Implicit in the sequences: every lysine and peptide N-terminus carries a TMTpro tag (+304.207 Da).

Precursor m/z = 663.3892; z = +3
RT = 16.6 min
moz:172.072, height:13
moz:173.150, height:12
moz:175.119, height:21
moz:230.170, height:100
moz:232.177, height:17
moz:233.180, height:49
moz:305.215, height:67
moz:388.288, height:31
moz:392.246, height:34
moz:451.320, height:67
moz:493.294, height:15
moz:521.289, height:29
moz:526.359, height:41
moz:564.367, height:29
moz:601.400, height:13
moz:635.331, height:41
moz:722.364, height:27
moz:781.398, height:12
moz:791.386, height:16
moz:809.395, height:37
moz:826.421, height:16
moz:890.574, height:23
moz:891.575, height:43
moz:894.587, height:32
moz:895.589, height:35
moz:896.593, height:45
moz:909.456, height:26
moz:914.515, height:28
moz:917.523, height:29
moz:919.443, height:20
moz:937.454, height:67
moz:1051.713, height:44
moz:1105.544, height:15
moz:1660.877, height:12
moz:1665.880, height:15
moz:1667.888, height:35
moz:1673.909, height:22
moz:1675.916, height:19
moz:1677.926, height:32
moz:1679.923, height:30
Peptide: SENSSQPAKK
P(correct): 0.99
Modified residues: only the fixed ones
Molecular formula: C67[13C]21H149N17[15N]6O27
Monoisotopic mass: 1987.1520 Da
Precursor mass error: -3.1 ppm
Bond coverage: 8 of 9
Protein match: 28S rRNA (cytosine(4447)-C(5))-methyltransferase (NOP2, P46087)
Protein's organism: Homo sapiens
Precursor neutral mass: 1987.146 Da
Order not fixed by the main ion series: P7-A8
What each peak is: 305.215 whole tag | 392.246 b1 | 451.320 y1 | 493.294 a2 | 521.289 b2 | 526.359 y4²⁺ | 601.400 int. PAK | 635.331 b3 | 722.364 b4 | 781.398 a5 | 791.386 b5-H2O | 809.395 b5 | 909.456 a6 | 919.443 b6-H2O | 937.454 b6 | 1051.713 y4 | 1105.544 b8

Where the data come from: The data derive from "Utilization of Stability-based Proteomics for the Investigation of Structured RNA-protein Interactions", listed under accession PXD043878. The analysed material came from Homo sapiens. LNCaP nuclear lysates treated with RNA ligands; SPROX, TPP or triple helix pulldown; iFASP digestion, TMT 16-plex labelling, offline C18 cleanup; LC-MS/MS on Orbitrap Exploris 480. Proteolysis: trypsin. Recorded with HCD fragmentation (instrument: Orbitrap Exploris 480).